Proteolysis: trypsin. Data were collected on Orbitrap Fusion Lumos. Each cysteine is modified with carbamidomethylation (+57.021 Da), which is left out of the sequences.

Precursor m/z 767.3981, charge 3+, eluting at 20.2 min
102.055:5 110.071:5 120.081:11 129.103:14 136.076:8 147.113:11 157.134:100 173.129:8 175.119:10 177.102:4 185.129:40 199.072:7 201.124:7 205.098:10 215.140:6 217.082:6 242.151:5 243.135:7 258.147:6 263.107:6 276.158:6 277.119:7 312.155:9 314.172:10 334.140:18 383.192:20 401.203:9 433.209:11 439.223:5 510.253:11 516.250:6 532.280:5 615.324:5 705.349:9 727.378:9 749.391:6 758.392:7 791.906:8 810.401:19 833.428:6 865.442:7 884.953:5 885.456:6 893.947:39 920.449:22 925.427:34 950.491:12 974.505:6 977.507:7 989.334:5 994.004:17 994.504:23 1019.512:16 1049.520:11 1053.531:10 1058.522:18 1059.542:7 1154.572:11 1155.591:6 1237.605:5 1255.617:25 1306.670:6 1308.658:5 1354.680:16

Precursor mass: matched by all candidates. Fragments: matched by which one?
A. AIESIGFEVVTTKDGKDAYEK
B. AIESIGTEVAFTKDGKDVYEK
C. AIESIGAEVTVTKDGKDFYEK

Answer: A
The b and y ion matches total 20 for A, 11 for B and 11 for C.

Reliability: probable, 90%
Identified fragments: immonium E (102.055), immonium F (120.081), y1-H2O (129.103), immonium Y (136.076), y1 (147.113), a2 (157.134), int SI-CO (173.129), int GF-CO (177.102), b2 (185.129), int ES-H2O (199.072), int SI (201.124), int GF (205.098), int IE-CO (215.140), int ES (217.082), int IE (243.135), y2-H2O (258.147), y2 (276.158), int FE (277.119), b3 (314.172), int GFE (334.140), b4-H2O (383.192), b4 (401.203), int GFEV (433.209), y3 (439.223), y4 (510.253), y13++ (727.378), y14++ (791.906), y7 (810.401), y15++ (865.442), y16-H2O++ (884.953), y16-H2O++ iso1 (885.456), y16++ (893.947), y8 (925.427), y17++ (950.491), y18++ (994.004), y18++ iso1 (994.504), y19-H2O++ (1049.520), y9 (1053.531), y19++ (1058.522), y10 (1154.572), y11-H2O (1237.605), y11 (1255.617), y12 (1354.680)